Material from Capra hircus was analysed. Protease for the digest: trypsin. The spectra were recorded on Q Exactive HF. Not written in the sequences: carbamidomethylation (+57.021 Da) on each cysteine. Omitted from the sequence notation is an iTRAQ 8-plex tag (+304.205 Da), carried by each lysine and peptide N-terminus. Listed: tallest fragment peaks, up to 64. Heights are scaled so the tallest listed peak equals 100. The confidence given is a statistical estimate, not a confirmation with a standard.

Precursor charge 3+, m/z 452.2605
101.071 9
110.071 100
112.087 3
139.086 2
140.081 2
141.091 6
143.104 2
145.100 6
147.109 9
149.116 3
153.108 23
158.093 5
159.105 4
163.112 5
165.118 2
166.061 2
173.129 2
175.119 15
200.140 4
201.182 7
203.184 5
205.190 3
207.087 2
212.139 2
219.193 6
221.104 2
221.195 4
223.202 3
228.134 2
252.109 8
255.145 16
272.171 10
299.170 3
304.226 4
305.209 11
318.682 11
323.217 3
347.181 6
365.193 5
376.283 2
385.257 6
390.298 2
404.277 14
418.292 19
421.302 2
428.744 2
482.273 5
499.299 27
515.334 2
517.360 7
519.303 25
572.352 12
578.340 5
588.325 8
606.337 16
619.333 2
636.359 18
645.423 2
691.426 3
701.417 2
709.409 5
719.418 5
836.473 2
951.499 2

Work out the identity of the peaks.
* 110.071 = H immonium
* 112.087 = R-NH3 immonium
* 158.093 = y1-NH3
* 175.119 = y1
* 200.140 = NL-CO internal
* 228.134 = NL internal
* 252.109 = HN internal
* 255.145 = y2-NH3
* 272.171 = y2
* 318.682 = y5++
* 365.193 = IHN internal
* 376.283 = a1
* 385.257 = y3
* 404.277 = b1
* 428.744 = b5++
* 482.273 = y4-NH3
* 499.299 = y4
* 519.303 = b2
* 578.340 = a3
* 588.325 = b3-H2O
* 606.337 = b3
* 619.333 = y5-NH3
* 636.359 = y5
* 691.426 = a4
* 701.417 = b4-H2O
* 719.418 = b4
* 836.473 = y7
* 951.499 = y8

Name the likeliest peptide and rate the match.
1) VDSIHNLPR (prob. 99%)

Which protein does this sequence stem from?
Thrombospondin-4 (THBS4, A0A452FYF5), residues 154 to 162.

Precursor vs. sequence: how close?
Since the calculated m/z is 452.2630, the error works out to -5.5 ppm.